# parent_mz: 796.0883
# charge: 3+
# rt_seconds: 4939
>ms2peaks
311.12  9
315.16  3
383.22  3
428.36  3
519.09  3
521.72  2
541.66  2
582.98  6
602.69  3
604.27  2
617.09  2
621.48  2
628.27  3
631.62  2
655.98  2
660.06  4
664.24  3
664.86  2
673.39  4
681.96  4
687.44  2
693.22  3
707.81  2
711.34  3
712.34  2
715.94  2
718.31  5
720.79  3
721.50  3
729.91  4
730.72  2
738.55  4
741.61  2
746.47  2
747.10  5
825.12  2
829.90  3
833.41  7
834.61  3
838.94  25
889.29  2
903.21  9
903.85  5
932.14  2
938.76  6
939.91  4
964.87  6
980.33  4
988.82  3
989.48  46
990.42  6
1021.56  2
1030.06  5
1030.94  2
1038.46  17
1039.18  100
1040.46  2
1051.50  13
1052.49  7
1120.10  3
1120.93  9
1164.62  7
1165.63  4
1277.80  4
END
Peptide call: ISPKNIGKVVQPTEAIEGDVYE (99%)
Modifications: none
Molecular formula: C106H172N26O36
Explained intensity: 32%
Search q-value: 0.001
Protein match: Acetolactate synthase, mitochondrial (ilv1, P36620)
Precursor neutral mass: 2385.243 Da
Residues whose order the peaks leave open: I1-Q11, P12-T13, E14-I16, G18-D19
Peak identities: y2 (311.12), b11^2 (582.98), b13^2 (681.96), y6 (711.34), y15^2 or b16^2 (838.94), b17^2 (903.21), b19^2 (989.48), b20^2 (1038.46), b21^2 (1120.10), b11 (1164.62), b11 iso1 (1165.63)

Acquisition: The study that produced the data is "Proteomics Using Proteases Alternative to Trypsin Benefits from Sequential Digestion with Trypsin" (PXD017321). organism=Schizosaccharomyces pombe OY26. Sample conditions: strain: oy26; material: whole cell lysate; extract: in-gel digest with GluC. The protein sample was treated with Glu-C for digestion. The spectra come from LTQ Orbitrap Elite, and fragmentation was by CID. The fragment scans are low resolution (about ±0.5 m/z).